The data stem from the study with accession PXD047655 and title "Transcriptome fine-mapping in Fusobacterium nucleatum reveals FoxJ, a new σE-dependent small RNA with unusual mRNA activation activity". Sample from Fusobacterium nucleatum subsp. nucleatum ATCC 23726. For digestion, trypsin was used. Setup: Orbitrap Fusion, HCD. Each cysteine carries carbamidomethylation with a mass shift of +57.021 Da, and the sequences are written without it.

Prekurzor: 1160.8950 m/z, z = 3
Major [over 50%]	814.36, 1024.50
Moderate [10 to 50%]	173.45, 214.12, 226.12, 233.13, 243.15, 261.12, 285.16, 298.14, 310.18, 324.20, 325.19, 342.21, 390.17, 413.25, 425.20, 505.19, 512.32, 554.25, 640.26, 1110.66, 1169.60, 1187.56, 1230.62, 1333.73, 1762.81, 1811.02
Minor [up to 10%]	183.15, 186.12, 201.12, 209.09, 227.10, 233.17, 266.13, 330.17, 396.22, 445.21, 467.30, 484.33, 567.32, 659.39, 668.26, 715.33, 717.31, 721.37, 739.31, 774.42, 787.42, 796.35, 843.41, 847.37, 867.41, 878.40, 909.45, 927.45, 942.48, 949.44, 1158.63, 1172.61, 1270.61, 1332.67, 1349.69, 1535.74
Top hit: KNVAVFDTAFHQTMKPEAFMYPLPYEDYK
Confidence in the match: 0.99
Alternatives: none close
Formula: C163H234N36O45S2
Explained intensity: 72%
Backbone bonds with an ion: 16 of 28
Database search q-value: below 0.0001
Protein match: Acetate kinase (ackA, Q8RED7)
Location: 143-171
Stretches of unproven order: K1-N2, T8-H11, Q12-K15, P16-M20, Y28-K29
Peak labels:
* 186.12 = internal NV-28
* 209.09 = internal PE-18
* 214.12 = internal NV
* 226.12 = b2-17
* 227.10 = internal PE
* 233.13 = internal YP-28
* 243.15 = b2
* 261.12 = internal YP
* 266.13 = internal HQ
* 285.16 = internal NVA
* 298.14 = internal PEA
* 310.18 = y2
* 324.20 = b3-18
* 325.19 = b3-17
* 342.21 = b3
* 390.17 = internal PYE
* 396.22 = b4-17
* 413.25 = b4
* 425.20 = y3
* 445.21 = internal PEAF
* 484.33 = a5
* 505.19 = internal PYED
* 512.32 = b5
* 554.25 = y4
* 659.39 = b6
* 668.26 = internal PYEDY
* 715.33 = internal PLPYED
* 717.31 = y5
* 721.37 = b13-18(2+)
* 739.31 = internal PEAFMY
* 774.42 = b7
* 796.35 = y6-18
* 814.36 = y6
* 909.45 = y7-18
* 927.45 = y7
* 1024.50 = y8
* 1187.56 = y9
* 1230.62 = b11
* 1762.81 = y14